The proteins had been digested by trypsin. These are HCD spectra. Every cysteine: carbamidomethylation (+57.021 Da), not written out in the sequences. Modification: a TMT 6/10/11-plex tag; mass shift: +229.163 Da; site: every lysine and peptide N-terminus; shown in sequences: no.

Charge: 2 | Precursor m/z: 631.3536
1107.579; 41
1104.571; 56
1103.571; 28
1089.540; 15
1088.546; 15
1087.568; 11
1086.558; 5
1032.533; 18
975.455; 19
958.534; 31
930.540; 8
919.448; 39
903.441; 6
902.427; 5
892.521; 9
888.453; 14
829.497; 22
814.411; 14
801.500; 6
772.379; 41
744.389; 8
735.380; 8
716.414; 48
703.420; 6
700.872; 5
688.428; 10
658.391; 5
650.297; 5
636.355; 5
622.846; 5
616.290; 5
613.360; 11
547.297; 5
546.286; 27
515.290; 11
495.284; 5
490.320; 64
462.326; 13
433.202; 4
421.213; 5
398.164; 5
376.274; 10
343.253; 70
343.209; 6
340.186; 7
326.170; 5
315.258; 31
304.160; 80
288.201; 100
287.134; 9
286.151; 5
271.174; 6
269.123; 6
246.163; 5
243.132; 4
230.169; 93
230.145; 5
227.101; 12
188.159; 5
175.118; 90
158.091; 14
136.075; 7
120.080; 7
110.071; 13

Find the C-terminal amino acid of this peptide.
R = arginine.

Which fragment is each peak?
y1 +R 175.118, y2 +E 304.160, y3 +E 433.202, y4 +L 546.286, y6 +PE 772.379, y7 +F 919.448, b1 +L 343.253, b2 +F 490.320, b4 +PE 716.414, b5 +L 829.497, b6 +E 958.534, y1-NH3 158.091, y2-H2O 286.151, y2-NH3 287.134, y7-NH3 902.427, a1 315.258, a2 462.326, a5 801.500, a6 930.540, internal-PE 227.101, internal-EL 243.132, internal-PEL 340.186, imm F 120.080, intact tag 230.169

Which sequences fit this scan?
#1 LFPELEER (99%)

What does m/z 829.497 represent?
The signal at m/z 829.497 corresponds to b5, namely the first 5 residues (LFPEL), charge 1+.